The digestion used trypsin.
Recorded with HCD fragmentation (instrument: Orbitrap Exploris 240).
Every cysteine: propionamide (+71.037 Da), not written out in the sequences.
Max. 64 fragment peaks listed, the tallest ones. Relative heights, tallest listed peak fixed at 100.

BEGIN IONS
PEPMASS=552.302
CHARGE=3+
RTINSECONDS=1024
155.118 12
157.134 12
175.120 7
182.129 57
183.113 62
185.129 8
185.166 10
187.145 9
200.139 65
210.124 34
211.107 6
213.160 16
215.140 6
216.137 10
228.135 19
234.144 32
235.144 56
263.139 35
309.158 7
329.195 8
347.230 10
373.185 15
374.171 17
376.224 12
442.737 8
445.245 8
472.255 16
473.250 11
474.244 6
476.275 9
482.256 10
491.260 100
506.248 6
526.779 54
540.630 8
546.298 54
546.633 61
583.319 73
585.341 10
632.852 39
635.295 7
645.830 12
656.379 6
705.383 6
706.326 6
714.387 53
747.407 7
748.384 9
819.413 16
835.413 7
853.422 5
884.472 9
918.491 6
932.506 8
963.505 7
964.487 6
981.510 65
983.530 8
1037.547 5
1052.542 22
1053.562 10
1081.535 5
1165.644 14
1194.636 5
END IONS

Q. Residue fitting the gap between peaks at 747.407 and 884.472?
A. For a gap of 137.065, the match is histidine (H), with residue mass 137.059.

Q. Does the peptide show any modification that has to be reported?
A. Modifications to report: none.

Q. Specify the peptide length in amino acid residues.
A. 14 amino acid residues.

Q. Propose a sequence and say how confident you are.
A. {"QVYVLAPHRDELSK": "99%"}

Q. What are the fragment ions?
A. 157.13: internal LA-CO | 185.13: internal LA | 185.17: internal VL-CO | 200.14: a2 | 210.12: b2-H2O | 211.11: b2-NH3 | 213.16: internal VL | 216.14: y2-H2O | 228.14: b2 | 234.14: y2 | 235.14: internal VY-CO | 263.14: internal VY | 347.23: y3 | 373.19: b3-H2O | 374.17: b3-NH3 | 376.22: internal YVL | 442.74: y7++ | 472.26: b4-H2O | 476.28: y4 | 482.26: y8-H2O++ | 491.26: y8++ | 506.25: internal PHRD | 526.78: y9++ | 546.30: prec-H2O+++ | 546.63: prec-NH3+++ | 583.32: y10++ | 585.34: b5-H2O | 632.85: y11++ | 635.30: internal PHRDE | 645.83: b11-H2O++ | 656.38: b6-H2O | 705.38: y12-H2O++ | 714.39: y12++ | 747.41: y6 | 884.47: y7 | 963.51: y8-H2O | 964.49: y8-NH3 | 981.51: y8 | 1052.54: y9 | 1165.64: y10

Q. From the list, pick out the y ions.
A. y2, y3, y4, y6, y7, y8, y9, y10, y11 and y12.